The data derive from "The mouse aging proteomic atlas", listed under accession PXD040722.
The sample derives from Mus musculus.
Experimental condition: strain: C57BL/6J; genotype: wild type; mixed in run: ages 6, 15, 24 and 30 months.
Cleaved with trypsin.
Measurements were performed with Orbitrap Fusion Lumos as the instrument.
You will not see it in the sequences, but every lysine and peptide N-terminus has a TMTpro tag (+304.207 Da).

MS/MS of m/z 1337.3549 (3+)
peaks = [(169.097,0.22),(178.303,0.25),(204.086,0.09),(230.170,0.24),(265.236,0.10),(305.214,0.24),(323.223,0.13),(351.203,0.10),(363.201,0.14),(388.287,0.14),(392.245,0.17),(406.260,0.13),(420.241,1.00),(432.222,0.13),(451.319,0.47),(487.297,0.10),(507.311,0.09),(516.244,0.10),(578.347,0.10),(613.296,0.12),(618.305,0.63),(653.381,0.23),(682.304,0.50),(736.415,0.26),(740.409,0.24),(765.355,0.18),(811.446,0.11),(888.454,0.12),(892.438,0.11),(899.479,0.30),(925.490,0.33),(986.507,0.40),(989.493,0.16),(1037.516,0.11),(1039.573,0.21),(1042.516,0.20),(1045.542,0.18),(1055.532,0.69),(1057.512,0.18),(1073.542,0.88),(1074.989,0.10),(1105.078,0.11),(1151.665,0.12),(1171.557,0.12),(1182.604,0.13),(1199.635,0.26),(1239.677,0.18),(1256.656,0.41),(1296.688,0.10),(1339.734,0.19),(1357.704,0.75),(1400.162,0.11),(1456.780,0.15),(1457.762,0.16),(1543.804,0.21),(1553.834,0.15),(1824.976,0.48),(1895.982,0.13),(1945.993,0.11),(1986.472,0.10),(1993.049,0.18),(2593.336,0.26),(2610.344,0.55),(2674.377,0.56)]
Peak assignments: 487.297 (y4) | 888.454 (y8) | 989.493 (y9) | 1199.635 (y11) | 1256.656 (y12) | 1357.704 (y13) | 1456.780 (y14) | 1543.804 (y15) | 1824.976 (y18) | 406.260 (b1) | 507.311 (b2) | 578.347 (b3) | 736.415 (b5) | 899.479 (b6) | 986.507 (b7) | 1073.542 (b8) | 1182.604 (y11-NH3) | 1055.532 (b8-H2O) | 1045.542 (a8) | 363.201 (int(PPPA)) | 516.244 (int(PPASY)) | 613.296 (int(PPPASY)) | 305.214 (intact tag)
Rank 1: TTAGTYSSPPPASYSTLQAPALSVTGPITANSEQIAR
Assignment confidence: 90%
Molecular formula: C169[13C]7H282N44[15N]2O60; Theoretical neutral mass: 4009.0605 Da; Error: -4.4 ppm; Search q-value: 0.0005